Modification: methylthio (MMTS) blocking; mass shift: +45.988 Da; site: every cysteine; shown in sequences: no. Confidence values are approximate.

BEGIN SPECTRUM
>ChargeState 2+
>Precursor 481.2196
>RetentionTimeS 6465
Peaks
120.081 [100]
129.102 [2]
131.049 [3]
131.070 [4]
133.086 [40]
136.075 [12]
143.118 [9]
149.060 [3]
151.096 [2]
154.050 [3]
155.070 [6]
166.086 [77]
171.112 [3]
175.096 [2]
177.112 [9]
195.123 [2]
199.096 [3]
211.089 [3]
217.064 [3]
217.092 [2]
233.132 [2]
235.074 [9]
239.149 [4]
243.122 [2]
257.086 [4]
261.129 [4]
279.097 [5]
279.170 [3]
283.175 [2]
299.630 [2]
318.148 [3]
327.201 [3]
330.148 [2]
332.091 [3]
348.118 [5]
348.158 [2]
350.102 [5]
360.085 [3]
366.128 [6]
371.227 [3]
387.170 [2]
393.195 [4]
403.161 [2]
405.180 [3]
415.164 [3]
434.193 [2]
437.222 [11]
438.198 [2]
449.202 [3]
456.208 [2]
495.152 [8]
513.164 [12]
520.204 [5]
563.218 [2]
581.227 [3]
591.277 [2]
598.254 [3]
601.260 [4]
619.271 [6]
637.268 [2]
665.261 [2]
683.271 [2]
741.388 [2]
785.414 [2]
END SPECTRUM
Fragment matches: y1 166.086 | y2 279.170 | b2 279.097 | b3 366.128 | b4 513.164 | b6 683.271 | b3-H2O 348.118 | b4-H2O 495.152 | b6-CH4SO 619.271 | b6-H2O 665.261 | int. LG-CO 143.118 | int. LG 171.112 | int. SM(ox)-H2O 217.064 | int. SM(ox) 235.074 | int. M(ox)LG 318.148 | int. SM(ox)L-H2O 330.148 | int. DSM(ox)-H2O 332.091 | int. SM(ox)L 348.158 | int. DSM(ox) 350.102 | int. SM(ox)LG 405.180 | imm. F 120.081 | imm. Y 136.075
Assignment: YDSM(ox)LGIF
Certainty: very high
Runners-up: none in contention
Chemical formula: C44H64N8O14S
Intensity explained: 63%
Backbone bonds with an ion: 5 of 7
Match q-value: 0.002
Cleavage: one end was not made by the enzyme
Stretches of unproven order: Y1-D2, L5-G6

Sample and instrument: Derived from Marchantia polymorpha. The sample was digested using trypsin. These are HCD spectra acquired on Orbitrap Exploris 480.